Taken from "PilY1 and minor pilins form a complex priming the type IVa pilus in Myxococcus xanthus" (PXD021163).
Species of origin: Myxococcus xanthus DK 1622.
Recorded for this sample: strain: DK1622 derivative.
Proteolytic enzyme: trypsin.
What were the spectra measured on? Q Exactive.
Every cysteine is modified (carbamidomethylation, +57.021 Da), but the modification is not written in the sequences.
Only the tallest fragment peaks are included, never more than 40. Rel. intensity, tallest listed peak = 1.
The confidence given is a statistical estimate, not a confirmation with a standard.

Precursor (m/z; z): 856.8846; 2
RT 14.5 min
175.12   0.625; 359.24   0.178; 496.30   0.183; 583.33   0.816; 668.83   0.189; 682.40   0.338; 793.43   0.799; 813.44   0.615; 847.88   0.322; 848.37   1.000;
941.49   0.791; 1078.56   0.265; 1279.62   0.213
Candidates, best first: {"CSEGNSHQMVSHALR": 0.99}
Mods: only the fixed ones | Chemical formula: C67H109N25O24S2 | Calculated monoisotopic mass: 1711.7519 Da | Mass error: +1.6 ppm | Share of listed intensity explained: 87% | Bond coverage: 10 of 14 | From protein: Lipoxygenase family protein (MXAN_1744, Q1DBH9) | Location: 355-369 | Neutral mass: 1711.755 Da | Order not fixed by the main ion series: C1-E3, N5-S6, A13-L14
Annotation: y1 (175.12), y3 (359.24), y4 (496.30), y5 (583.33), y12^2 (668.83), y6 (682.40), y7 (813.44), p-H2O^2 (847.88), p-NH3^2 (848.37), y8 (941.49), y9 (1078.56), y11 (1279.62)